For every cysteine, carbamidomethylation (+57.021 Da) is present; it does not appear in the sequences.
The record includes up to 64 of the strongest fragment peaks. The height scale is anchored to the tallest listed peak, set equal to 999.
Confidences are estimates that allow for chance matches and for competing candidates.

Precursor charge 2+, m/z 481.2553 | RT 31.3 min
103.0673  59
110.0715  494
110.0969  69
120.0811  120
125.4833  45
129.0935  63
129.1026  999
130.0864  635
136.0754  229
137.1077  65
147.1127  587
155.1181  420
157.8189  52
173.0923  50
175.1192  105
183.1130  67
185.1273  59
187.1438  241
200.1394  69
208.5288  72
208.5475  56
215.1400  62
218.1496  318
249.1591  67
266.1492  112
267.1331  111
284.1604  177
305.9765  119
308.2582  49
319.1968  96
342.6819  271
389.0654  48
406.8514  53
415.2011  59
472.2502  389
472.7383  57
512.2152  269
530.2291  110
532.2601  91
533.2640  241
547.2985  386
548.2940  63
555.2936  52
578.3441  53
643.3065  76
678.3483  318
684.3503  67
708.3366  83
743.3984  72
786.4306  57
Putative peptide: [+26.0157]-EKMDLTAK (very likely, 90%)
Mods: an acetaldehyde adduct on the N-terminus; Calculated monoisotopic mass: 960.4950 Da; Intensity explained: 56%; Bond coverage: 6 of 7; Taxon: Homo sapiens; Measured neutral mass: 960.496 Da; Stretches of unproven order: E1-K2
Ions assigned:
| m/z | ion |
|---|---|
| 129.1026 | y1-H2O |
| 130.0864 | y1-NH3 |
| 147.1127 | y1 |
| 173.0923 | internal-TA |
| 187.1438 | internal-LT-CO |
| 200.1394 | y2-H2O |
| 215.1400 | internal-LT |
| 218.1496 | y2 |
| 266.1492 | b2-H2O |
| 267.1331 | b2-NH3 |
| 284.1604 | b2 |
| 319.1968 | y3 |
| 415.2011 | b3 |
| 472.2502 | precursor-H2O++ |
| 472.7383 | precursor-NH3++ |
| 512.2152 | b4-H2O |
| 530.2291 | b4 |
| 643.3065 | b5 |
| 678.3483 | y6 |

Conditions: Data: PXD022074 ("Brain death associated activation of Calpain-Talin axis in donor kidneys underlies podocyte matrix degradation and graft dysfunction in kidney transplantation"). Species of origin: Homo sapiens. Recorded for this sample: run type: fraction series; material: kidney cortex biopsy, pooled; fraction: gel slice 16. Cleaved with trypsin. Measured on Q Exactive HF.